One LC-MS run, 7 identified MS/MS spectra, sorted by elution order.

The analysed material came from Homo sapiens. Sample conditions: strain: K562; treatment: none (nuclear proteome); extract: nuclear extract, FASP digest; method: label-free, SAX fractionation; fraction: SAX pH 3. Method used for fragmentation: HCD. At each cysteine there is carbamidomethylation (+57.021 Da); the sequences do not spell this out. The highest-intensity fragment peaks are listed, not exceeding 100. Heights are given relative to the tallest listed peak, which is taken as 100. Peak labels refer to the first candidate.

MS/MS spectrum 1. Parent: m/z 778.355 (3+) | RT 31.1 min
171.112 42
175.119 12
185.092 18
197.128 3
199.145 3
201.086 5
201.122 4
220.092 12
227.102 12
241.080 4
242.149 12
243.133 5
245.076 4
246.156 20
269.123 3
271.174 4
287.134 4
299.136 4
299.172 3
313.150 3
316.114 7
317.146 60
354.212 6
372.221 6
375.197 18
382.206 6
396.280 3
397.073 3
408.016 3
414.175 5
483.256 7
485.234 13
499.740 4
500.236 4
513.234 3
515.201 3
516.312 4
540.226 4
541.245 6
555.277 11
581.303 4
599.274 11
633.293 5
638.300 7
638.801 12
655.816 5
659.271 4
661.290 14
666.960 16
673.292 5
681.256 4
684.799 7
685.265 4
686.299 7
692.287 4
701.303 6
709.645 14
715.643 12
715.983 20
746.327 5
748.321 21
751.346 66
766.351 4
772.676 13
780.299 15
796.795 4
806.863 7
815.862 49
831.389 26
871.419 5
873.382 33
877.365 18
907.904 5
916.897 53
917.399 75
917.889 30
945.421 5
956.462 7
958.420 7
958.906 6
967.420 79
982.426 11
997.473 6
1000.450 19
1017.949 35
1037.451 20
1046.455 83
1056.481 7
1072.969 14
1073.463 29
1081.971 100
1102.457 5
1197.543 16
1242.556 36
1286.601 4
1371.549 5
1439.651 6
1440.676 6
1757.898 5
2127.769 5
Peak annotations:
- y1 +R, 175.119
- y2 +A, 246.156
- y3 +E, 375.197
- y6 +GND, 661.290
- y7 +S, 748.321
- y8 +E, 877.365
- y11^2 +RIE, 638.300
- y13^2 +PE, 751.346
- y14^2 +E, 815.862
- y15^2 +D, 873.382
- y16^2 +S, 916.897
- y17^2 +T, 967.420
- y18^2 +T, 1017.949
- y19^2 +G, 1046.455
- y20^2 +A, 1081.971
- b2 +GI, 171.112
- b3 +A, 242.149
- b4 +G, 299.172
- y10-17, 1102.457
- y14-18^2, 806.863
- y17-18^2, 958.420
- y17-17^2, 958.906
- y19-18^2, 1037.451
- y20-18^2, 1072.969
- y20-17^2, 1073.463
- b5-18, 382.206
- b6-18, 483.256
- b12-17, 1197.543
- b12-17^2, 599.274
- b13-17^2, 655.816
- b14-17, 1439.651
- a4, 271.174
- p-17^3, 772.676
- int(EA), 201.086
- int(EP), 227.102
- int(IE), 243.133
- int(DE), 245.076
- int(DEA), 316.114
- y16^2 13C, 917.399
Leading candidate: GIAGTTSDEPERIEESGNDEAR (confident, 99%)

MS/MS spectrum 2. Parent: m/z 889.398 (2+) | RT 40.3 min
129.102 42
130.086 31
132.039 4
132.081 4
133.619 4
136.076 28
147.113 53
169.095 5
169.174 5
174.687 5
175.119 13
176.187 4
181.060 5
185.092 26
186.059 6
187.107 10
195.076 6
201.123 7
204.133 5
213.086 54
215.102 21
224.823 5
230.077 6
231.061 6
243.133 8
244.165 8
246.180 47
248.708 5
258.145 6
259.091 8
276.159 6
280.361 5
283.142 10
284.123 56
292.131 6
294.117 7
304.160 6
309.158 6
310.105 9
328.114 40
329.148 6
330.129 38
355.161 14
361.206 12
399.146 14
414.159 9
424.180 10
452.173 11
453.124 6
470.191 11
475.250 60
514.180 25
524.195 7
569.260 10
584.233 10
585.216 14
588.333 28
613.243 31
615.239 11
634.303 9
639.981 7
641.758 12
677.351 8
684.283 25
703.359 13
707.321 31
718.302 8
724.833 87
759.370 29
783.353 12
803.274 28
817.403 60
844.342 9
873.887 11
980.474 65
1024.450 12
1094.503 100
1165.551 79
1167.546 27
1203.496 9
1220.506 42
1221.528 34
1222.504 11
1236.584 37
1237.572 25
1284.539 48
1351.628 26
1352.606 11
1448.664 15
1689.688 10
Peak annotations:
- y1 +K, 147.113
- y2 +V, 246.180
- y3 +D, 361.206
- y4 +N, 475.250
- y5 +I, 588.333
- y6 +D, 703.359
- y7 +N, 817.403
- y8 +Y, 980.474
- y9 +N, 1094.503
- y10 +A, 1165.551
- y11 +A, 1236.584
- y12 +D, 1351.628
- y13 +P, 1448.664
- y13^2, 724.833
- b2 +VD, 215.102
- b3 +D, 330.129
- b6 +PDA, 613.243
- b7 +A, 684.283
- y1-18, 129.102
- y1-17, 130.086
- b5-18, 524.195
- a2, 187.107
- int(DP-28), 185.092
- int(DP), 213.086
- int(ND), 230.077
- int(DD), 231.061
- int(PDA), 284.123
- int(DDP), 328.114
- int(PDAA), 355.161
- Imm-Y, 136.076
Leading candidate: VDDPDAANYNDINDVK (confident, 99%)

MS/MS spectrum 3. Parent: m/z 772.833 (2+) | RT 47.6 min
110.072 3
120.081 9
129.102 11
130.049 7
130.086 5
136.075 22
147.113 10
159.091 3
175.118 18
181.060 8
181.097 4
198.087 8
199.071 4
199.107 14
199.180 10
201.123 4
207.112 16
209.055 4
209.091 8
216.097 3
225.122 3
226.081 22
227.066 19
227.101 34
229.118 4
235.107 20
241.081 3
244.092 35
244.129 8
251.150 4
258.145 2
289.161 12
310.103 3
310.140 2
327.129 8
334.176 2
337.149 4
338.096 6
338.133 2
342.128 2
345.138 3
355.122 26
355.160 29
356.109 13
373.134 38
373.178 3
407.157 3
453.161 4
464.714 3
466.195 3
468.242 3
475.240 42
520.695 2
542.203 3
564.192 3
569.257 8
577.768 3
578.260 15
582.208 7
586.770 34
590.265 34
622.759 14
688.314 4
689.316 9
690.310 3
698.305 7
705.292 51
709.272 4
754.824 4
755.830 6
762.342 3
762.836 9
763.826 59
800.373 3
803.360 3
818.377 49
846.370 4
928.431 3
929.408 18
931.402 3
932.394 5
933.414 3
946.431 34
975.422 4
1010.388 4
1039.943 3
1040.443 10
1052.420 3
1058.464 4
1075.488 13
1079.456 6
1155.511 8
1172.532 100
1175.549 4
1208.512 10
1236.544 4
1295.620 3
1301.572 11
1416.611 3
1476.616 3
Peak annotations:
- y1 +R, 175.118
- y2 +N, 289.161
- y3 +W, 475.240
- y4 +D, 590.265
- y5 +D, 705.292
- y6 +L, 818.377
- y7 +Q, 946.431
- y8 +E, 1075.488
- y9 +P, 1172.532
- y9^2, 586.770
- y10 +E, 1301.572
- y11 +D, 1416.611
- b2 +QD, 244.092
- b3 +E, 373.134
- y6-18, 800.373
- y7-18, 928.431
- y7-17, 929.408
- y7-18^2, 464.714
- y9-17, 1155.511
- y9-18^2, 577.768
- y9-17^2, 578.260
- b2-18, 226.081
- b2-17, 227.066
- b3-18, 355.122
- b3-17, 356.109
- b4-17, 453.161
- b5-17, 582.208
- b6-18, 709.272
- b9-18, 1052.420
- a2, 216.097
- a3, 345.138
- p-18^2, 763.826
- int(EP-28), 199.107
- int(LD-28), 201.123
- int(EP-18), 209.091
- int(EP), 227.101
- int(LD), 229.118
- int(PEQ-18), 337.149
- int(DEP), 342.128
- int(PEQ), 355.160
- int(PEQL), 468.242
- Imm-W, 159.091
Leading candidate: QDEPEQLDDWNR (confident, 99%)

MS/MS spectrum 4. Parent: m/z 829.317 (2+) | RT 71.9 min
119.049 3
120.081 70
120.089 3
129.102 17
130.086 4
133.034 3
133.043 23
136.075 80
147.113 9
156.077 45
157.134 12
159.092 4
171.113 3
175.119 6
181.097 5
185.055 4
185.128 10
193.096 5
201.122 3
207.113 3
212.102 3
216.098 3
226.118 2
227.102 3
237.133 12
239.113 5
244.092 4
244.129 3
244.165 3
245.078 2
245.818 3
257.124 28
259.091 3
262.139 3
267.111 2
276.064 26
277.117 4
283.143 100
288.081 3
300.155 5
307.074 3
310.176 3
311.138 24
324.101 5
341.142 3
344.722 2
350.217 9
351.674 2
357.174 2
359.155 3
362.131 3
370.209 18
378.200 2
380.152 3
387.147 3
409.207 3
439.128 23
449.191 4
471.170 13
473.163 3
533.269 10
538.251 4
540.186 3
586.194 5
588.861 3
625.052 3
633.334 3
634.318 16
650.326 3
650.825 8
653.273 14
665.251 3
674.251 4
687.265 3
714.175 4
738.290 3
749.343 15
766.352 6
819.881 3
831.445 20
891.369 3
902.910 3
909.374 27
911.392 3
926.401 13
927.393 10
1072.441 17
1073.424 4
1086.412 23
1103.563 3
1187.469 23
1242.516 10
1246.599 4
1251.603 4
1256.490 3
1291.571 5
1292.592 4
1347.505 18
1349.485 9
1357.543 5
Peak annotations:
- y1 +H, 156.077
- y2 +T, 257.124
- y3 +L, 370.209
- y4 +Y, 533.269
- y5 +T, 634.318
- y6 +D, 749.343
- y7 +C, 909.374
- y8 +Y, 1072.441
- y9 +D, 1187.469
- y10 +C, 1347.505
- y10^2, 674.251
- b2 +FY, 311.138
- b3 +C, 471.170
- b4 +D, 586.194
- y2-18, 239.113
- y7-18, 891.369
- y10-18^2, 665.251
- a2, 283.143
- int(CD), 276.064
- int(YC), 324.101
- int(TYL), 378.200
- int(YCD), 439.128
- Imm-F, 120.081
- Imm-C(cam), 133.043
- Imm-Y, 136.075
Leading candidate: FYCDYCDTYLTH (confident, 99%)

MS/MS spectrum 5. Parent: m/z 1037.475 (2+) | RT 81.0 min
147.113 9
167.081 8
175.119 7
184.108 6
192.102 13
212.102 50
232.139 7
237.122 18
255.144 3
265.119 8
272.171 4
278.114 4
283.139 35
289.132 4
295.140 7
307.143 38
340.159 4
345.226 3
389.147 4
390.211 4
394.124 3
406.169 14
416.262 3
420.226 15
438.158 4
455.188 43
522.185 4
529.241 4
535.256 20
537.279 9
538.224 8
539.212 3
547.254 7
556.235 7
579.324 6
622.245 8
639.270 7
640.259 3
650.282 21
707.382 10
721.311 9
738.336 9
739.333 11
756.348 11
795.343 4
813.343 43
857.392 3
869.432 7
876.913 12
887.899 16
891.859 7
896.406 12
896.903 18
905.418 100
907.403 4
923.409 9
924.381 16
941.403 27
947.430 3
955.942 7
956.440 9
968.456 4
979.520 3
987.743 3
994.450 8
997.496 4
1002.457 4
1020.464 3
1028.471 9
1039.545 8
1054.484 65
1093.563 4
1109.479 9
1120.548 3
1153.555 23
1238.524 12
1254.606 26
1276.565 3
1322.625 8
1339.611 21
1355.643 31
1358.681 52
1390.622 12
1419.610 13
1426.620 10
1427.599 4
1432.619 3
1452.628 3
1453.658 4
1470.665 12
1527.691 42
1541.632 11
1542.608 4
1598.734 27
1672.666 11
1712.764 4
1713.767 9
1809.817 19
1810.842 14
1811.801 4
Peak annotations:
- y1 +K, 147.113
- y2 +C, 307.143
- y3 +I, 420.226
- y4 +D, 535.256
- y5 +D, 650.282
- y6 +Y, 813.343
- y7 +Q, 941.403
- y8 +L, 1054.484
- y9 +V, 1153.555
- y10 +T, 1254.606
- y11 +T, 1355.643
- y12 +D, 1470.665
- y13 +G, 1527.691
- y14 +A, 1598.734
- y15 +N, 1712.764
- y16 +P, 1809.817
- y16^2, 905.418
- y17^2 +T, 955.942
- b2 +YT, 265.119
- b5 +PNA, 547.254
- b10, 1020.464
- y2-18, 289.132
- y6-18, 795.343
- y7-17, 924.381
- y12-17, 1453.658
- y16-18^2, 896.406
- y16-17^2, 896.903
- y17-17^2, 947.430
- b5-18, 529.241
- b10-18, 1002.457
- a2, 237.122
- p-18^2, 1028.471
- int(PN-28), 184.108
- int(PN), 212.102
- int(PNA), 283.139
- int(PNAG), 340.159
- int(DIC), 389.147
- int(YDD), 394.124
- int(PNAGD), 455.188
- int(QYDD), 522.185
- int(PNAGDT), 556.235
- y17^2 13C, 956.440
Leading candidate: YTPNAGDTTVLQYDDICK (confident, 99%)

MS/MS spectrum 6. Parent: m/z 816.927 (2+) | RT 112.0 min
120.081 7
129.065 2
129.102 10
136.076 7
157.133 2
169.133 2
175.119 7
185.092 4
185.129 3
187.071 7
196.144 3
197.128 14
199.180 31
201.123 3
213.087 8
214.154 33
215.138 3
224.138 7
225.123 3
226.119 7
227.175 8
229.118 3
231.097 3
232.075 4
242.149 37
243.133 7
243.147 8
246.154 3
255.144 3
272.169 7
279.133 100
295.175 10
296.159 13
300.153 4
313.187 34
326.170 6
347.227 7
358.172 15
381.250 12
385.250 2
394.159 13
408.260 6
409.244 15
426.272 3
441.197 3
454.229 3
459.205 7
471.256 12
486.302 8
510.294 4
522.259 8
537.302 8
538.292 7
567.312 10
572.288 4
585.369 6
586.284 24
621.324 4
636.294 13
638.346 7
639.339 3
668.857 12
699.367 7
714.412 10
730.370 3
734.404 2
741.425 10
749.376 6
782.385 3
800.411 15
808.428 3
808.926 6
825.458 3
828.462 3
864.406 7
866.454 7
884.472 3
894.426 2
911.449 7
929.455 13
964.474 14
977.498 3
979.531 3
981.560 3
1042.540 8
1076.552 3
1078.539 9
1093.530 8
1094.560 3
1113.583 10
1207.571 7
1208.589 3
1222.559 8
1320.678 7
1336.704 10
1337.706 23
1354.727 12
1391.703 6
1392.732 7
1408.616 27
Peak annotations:
- y2 +PY, 279.133
- y3 +D, 394.159
- y4 +K, 522.259
- y5 +N, 636.294
- y6 +I, 749.376
- y7 +D, 864.406
- y8 +I, 977.498
- y9 +T, 1078.539
- y10 +E, 1207.571
- y11 +L, 1320.678
- y12 +A, 1391.703
- b2 +QL, 242.149
- b3 +A, 313.187
- b4 +L, 426.272
- b8, 884.472
- b12, 1354.727
- b2-18, 224.138
- b2-17, 225.123
- b3-18, 295.175
- b3-17, 296.159
- b4-18, 408.260
- b4-17, 409.244
- b5-18, 537.302
- b5-17, 538.292
- b6-18, 638.346
- b6-17, 639.339
- b8-18, 866.454
- b9-18, 979.531
- b10-17, 1094.560
- b12-18, 1336.704
- b12-17, 1337.706
- b12-18^2, 668.857
- a2, 214.154
- p-17^2, 808.428
- int(LA-28), 157.133
- int(DP-28), 185.092
- int(LA), 185.129
- int(TI-18), 197.128
- int(ID-28), 201.123
- int(DP), 213.087
- int(TI), 215.138
- int(ID), 229.118
- int(ET), 231.097
- int(LE), 243.133
- int(NK), 243.147
- int(NKD), 358.172
- int(ETID), 459.205
- int(DINK), 471.256
- Imm-Y, 136.076
Leading candidate: QLALETIDINKDPY (confident, 99%)
Probably mixed in: LLGEEEFSYGYSLK/2 at m/z 817.90, with b2 227.175, y3 347.227, y4 510.294, y5 567.312, y8 964.474, y10 1222.559, y12 1408.616

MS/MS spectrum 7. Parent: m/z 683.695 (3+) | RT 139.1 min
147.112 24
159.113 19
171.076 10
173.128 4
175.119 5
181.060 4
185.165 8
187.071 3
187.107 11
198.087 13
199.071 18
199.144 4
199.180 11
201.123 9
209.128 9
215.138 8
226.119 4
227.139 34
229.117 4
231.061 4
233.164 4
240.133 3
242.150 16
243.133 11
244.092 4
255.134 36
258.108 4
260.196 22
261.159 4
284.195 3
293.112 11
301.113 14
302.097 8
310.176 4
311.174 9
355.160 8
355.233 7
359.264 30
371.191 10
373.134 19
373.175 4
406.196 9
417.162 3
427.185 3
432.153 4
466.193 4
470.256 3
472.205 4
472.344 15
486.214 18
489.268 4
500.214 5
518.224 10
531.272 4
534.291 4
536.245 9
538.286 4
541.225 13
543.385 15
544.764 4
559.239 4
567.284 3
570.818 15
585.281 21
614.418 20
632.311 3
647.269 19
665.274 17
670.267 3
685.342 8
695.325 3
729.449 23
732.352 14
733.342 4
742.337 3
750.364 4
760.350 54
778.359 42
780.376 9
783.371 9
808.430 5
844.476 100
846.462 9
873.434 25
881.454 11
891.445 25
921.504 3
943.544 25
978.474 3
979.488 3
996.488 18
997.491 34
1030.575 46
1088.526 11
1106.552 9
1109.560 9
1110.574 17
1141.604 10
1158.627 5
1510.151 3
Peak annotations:
- y1 +K, 147.112
- y2 +I, 260.196
- y3 +V, 359.264
- y4 +I, 472.344
- y5 +A, 543.385
- y6 +A, 614.418
- y7 +D, 729.449
- y8 +D, 844.476
- y9 +V, 943.544
- y10 +S, 1030.575
- y11 +Q, 1158.627
- b3 +EDK, 373.175
- b5 +YE, 665.274
- b6 +I, 778.359
- b7 +L, 891.445
- y11-17, 1141.604
- y11-18^2, 570.818
- b3-18, 355.160
- b4-18, 518.224
- b5-18, 647.269
- b6-18, 760.350
- b7-18, 873.434
- b9-18, 1088.526
- b9-18^2, 544.764
- a6, 750.364
- int(SV-28), 159.113
- int(DA), 187.071
- int(SV), 187.107
- int(EI-28), 215.138
- int(DD), 231.061
- int(LQ), 242.150
- int(EI), 243.133
- int(DAA), 258.108
- int(AIV), 284.195
- int(YE), 293.112
- int(DDA), 302.097
- int(ILQ), 355.233
- int(DAAI), 371.191
- int(DDAA), 373.134
- int(YEI), 406.196
- int(SVDD), 417.162
- int(KYEI), 534.291
Leading candidate: EDKYEILQSVDDAAIVIK (confident, 99%)